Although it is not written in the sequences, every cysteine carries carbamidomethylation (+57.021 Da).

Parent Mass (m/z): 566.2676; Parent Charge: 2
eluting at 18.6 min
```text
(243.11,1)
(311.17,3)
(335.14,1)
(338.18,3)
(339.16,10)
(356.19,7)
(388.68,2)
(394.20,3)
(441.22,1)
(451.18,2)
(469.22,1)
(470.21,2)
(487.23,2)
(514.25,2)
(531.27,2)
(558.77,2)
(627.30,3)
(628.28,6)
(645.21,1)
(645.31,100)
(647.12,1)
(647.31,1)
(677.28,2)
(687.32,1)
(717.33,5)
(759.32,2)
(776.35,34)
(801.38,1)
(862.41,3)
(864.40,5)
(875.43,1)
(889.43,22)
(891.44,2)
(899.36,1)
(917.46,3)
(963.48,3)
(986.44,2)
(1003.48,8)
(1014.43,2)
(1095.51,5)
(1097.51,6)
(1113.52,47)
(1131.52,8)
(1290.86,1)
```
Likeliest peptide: QNLMPNVCR
P(correct): 99%
Mods: only the fixed ones; Molecular formula: C45H78N16O14S2; Calculated mass: 1130.5325 Da; Error: -10.5 ppm; From protein: glutamate--tRNA ligase (PDIGIT_LOCUS3067, A0A9W4XIS9); Position in protein: 128-136; Protein's organism: Periconia digitata; Residues whose order the peaks leave open: P5-V7, C8-R9
Ions assigned: y5 (645.31); y6 (776.35); y7 (889.43); b3-NH3 (339.16); y8 (1003.48); b3 (356.19); y5-NH3 (628.28); int(PNV) (311.17); b3-H2O (338.18); b4-NH3 (470.21); y6-NH3 (759.32); b4 (487.23); y6^2+ (388.68); y8-NH3 (986.44); b2 (243.11); b4-H2O (469.22); y2 (335.14)

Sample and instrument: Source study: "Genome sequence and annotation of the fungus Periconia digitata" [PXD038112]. This sample is of Periconia digitata origin. Sample details: strain: Y3 (CNCM I-4278); material: mycelium. Proteins were digested with trypsin. MS used: timsTOF Pro.